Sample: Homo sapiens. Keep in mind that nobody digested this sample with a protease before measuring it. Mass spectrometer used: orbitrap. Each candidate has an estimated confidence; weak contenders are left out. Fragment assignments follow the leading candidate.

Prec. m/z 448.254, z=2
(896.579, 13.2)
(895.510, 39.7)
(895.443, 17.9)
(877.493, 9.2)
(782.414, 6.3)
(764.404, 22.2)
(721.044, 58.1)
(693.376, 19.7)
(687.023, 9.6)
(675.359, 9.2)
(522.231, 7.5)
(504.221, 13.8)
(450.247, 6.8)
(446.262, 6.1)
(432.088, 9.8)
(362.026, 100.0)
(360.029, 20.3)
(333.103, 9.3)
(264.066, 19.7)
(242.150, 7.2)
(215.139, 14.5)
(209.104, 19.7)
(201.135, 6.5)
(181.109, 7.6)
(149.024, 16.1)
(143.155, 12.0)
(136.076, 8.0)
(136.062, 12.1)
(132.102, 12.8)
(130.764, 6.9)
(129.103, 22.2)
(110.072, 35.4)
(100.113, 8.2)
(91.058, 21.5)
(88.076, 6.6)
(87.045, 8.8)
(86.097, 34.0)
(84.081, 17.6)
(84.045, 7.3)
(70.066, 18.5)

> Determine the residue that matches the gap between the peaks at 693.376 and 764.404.
Measured gap 71.028 versus residue mass 71.037: a match to alanine (A).

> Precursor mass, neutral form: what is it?
Computed: 894.493 Da. Method: (m/z − 1.00728) × 2.

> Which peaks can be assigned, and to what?
132.10 [y1], 446.26 [y4], 209.10 [b2], 450.25 [b4], 693.38 [b6], 764.40 [b7], 675.36 [b6-H2O], 181.11 [a2], 84.05 [imm Q-NH3], 84.08 [imm K-NH3], 86.10 [imm L/I], 110.07 [imm H]

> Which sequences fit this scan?
HALQKDAL
Estimated probability: 98%

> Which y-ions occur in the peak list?
y1 and y4.